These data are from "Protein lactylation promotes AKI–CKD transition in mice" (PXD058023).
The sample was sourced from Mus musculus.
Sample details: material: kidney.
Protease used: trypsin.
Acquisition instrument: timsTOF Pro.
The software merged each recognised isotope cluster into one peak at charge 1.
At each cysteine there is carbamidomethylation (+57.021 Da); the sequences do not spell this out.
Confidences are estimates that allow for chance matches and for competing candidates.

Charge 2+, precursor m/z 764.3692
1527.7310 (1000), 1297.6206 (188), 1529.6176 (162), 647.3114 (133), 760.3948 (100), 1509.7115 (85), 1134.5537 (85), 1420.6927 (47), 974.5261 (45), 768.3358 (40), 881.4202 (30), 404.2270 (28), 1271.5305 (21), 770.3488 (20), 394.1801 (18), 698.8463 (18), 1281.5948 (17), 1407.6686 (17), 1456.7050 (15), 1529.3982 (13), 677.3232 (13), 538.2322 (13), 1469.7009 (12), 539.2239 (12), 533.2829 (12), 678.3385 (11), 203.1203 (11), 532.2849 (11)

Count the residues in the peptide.
Residue count: 11.

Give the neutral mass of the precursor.
From (m/z − 1.00728) × 2 we get 1526.724 Da.

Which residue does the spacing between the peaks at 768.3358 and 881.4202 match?
A gap of 113.0844 fits leucine or isoleucine (L/I), residue mass 113.0841.

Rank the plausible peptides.
MVYCK(+86.04)IDQTQR
Estimated probability: 90%

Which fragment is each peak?
203.1203	a2
394.1801	b3
404.2270	y3
532.2849	y4
538.2322	int(YCK(+86.04))
647.3114	y5
677.3232	b10(2+)
698.8463	y10(2+)
760.3948	y6
768.3358	b5
881.4202	b6
974.5261	y7
1134.5537	y8
1297.6206	y9
1527.7310	prec

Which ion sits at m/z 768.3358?
Ion b5 is the peak at m/z 768.3358: the first 5 residues (MVYCK), charge 1+.

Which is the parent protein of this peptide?
Eukaryotic translation initiation factor 3 subunit M (Eif3m, Q99JX4), residues 320 to 330.